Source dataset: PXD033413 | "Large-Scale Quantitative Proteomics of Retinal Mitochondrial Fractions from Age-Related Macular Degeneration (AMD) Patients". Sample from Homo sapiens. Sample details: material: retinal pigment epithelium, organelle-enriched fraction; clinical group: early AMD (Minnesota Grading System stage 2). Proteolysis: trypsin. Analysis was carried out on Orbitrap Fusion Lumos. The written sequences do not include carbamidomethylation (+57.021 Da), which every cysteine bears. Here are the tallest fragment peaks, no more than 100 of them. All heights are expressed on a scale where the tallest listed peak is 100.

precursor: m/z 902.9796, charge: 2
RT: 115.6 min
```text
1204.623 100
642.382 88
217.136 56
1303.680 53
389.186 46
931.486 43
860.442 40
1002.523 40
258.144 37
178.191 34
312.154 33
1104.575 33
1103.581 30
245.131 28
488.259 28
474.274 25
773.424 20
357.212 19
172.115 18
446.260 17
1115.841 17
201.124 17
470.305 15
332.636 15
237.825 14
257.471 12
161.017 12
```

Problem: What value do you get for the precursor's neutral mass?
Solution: 1803.945 Da, from (m/z − 1.00728) × 2.

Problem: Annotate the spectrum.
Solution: 446.260: y4, 642.382: y6, 773.424: y7, 860.442: y8, 931.486: y9, 1002.523: y10, 1103.581: y11, 1204.623: y12, 1303.680: y13, 245.131: b2, 389.186: b4, 201.124: y2-NH3, 217.136: a2, 258.144: internal ISG, 312.154: internal PVD, 357.212: internal SGLV, 1104.575: y11 iso1

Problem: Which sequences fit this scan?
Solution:
1. MISGLVTTAASMPVDIAK	0.99

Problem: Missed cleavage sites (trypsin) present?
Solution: Zero missed sites.

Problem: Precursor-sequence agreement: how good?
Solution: Theory gives m/z 902.9810; the error is then -1.5 ppm.